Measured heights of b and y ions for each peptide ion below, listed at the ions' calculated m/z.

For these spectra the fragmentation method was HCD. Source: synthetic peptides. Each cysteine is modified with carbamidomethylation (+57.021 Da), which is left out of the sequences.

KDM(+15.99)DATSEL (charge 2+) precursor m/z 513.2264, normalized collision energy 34
```
132.102|100% = y1
253.599|2% = b4^2
261.145|7% = y2
289.118|5% = b5^2
339.642|4% = b6^2
348.177|4% = y3
391.165|5% = b3
449.224|1% = y4
506.192|16% = b4
577.229|15% = b5
678.276|21% = b6
765.308|19% = b7
894.351|28% = b8
```

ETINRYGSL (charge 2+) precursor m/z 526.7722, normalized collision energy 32
```
132.102|31% = y1
219.134|29% = y2
231.098|11% = b2
461.225|8% = b8^2
595.320|20% = y5
614.326|6% = b5
709.363|100% = y6
777.389|6% = b6
822.447|59% = y7
834.410|4% = b7
921.442|5% = b8
923.495|9% = y8
```

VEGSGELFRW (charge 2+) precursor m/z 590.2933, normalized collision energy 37
```
205.097|9% = y1
229.118|31% = b2
286.140|7% = b3
361.198|11% = y2
373.172|1% = b4
508.267|19% = y3
621.351|32% = y4
750.393|8% = y5
807.415|23% = y6
894.447|19% = y7
951.468|100% = y8
975.489|1% = b9
1080.511|29% = y9
```

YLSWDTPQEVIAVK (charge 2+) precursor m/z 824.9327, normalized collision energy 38
```
147.113|38% = y1
246.181|27% = y2
277.155|100% = b2
317.218|45% = y3
364.187|34% = b3
430.302|57% = y4
442.266|11% = y8^2
529.371|28% = y5
658.413|17% = y6
665.293|1% = b5
786.472|9% = y7
883.525|93% = y8
984.572|28% = y9
1099.599|34% = y10
1285.679|6% = y11
1372.711|13% = y12
```

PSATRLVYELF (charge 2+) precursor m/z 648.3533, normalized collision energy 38
```
166.086|66% = y1
185.092|16% = b2
256.129|3% = b3
257.143|7% = b5^2
279.170|29% = y2
313.685|20% = b6^2
357.177|2% = b4
363.219|36% = b7^2
444.751|17% = b8^2
470.269|1% = y7^2
509.272|19% = b9^2
513.278|17% = b5
565.814|1% = b10^2
626.362|17% = b6
725.430|39% = b7
888.494|28% = b8
939.530|1% = y7
1017.536|100% = b9
1040.578|3% = y8
1111.615|9% = y9
1130.620|7% = b10
1198.647|18% = y10
```

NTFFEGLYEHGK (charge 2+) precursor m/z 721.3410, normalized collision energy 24
```
147.113|3% = y1
204.134|17% = y2
216.098|58% = b2
341.193|25% = y3
363.166|45% = b3
466.727|2% = y8^2
470.236|15% = y4
510.235|14% = b4
540.261|7% = y9^2
613.796|72% = y10^2
633.299|33% = y5
639.277|12% = b5
664.320|23% = y11^2
696.299|4% = b6
746.383|10% = y6
803.405|78% = y7
809.383|5% = b7
932.447|68% = y8
972.446|2% = b8
1079.516|100% = y9
1101.489|3% = b9
1226.584|61% = y10
1238.548|8% = b10
1295.569|3% = b11
1327.632|1% = y11
```